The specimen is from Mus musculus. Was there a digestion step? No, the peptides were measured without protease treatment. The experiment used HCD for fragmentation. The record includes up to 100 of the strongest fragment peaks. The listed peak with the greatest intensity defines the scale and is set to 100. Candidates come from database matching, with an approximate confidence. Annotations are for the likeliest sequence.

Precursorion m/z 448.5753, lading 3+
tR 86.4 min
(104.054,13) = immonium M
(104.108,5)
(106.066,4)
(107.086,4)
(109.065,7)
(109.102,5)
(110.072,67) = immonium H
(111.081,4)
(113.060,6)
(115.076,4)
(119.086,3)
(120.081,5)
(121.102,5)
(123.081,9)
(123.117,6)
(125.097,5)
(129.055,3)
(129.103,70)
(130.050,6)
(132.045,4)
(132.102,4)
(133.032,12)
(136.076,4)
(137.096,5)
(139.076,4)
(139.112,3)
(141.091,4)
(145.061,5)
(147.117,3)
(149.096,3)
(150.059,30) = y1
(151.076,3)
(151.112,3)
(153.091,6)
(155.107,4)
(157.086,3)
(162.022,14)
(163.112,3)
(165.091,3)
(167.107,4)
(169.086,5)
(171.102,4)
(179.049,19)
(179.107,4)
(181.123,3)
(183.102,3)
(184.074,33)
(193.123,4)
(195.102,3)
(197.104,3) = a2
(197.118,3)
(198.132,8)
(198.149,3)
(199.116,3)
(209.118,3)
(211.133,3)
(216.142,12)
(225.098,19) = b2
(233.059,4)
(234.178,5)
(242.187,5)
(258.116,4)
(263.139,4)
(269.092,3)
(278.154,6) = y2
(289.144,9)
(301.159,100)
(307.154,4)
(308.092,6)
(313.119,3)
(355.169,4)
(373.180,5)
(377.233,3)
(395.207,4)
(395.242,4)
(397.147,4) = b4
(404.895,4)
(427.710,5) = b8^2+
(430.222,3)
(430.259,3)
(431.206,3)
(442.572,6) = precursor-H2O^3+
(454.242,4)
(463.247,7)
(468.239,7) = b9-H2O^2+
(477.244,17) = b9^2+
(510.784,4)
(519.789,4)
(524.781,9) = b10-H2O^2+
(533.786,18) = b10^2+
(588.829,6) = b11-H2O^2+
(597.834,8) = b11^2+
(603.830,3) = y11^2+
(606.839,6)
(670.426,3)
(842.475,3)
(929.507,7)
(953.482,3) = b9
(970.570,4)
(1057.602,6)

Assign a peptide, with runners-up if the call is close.
  HSGDSIRTVLKM: very high

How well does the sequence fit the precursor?
Error in ppm: +1.0 (calculated m/z 448.5748).